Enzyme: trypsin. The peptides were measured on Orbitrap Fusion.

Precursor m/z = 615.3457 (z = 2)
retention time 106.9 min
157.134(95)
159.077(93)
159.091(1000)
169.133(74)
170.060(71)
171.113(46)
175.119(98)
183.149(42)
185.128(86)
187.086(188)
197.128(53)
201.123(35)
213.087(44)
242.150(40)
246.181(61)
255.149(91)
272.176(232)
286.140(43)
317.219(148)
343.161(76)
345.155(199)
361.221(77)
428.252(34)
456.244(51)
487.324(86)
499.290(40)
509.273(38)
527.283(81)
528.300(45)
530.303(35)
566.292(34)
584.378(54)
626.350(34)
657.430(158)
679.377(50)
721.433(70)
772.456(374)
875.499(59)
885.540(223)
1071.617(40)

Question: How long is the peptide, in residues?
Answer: 12 residues long.

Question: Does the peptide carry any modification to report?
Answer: No reportable modification.

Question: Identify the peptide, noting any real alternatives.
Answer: SAWIDGLGIAVK, 99%

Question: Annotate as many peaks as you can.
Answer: y2 246.181, y3 317.219, y5 487.324, y7 657.430, y8 772.456, y9 885.540, y10 1071.617, b2 159.077, b3 345.155, internal-IA-28 157.134, internal-GL 171.113, internal-IA 185.128, internal-GIA 242.150, internal-IDG 286.140, internal-DGLG 343.161, imm. W 159.091
Likely interfering peptide: KGTLALHFVPVLGGSAFK [z=3] - y5 509.273, y6 566.292, b6 584.378, y7 679.377, b7 721.433, y9 875.499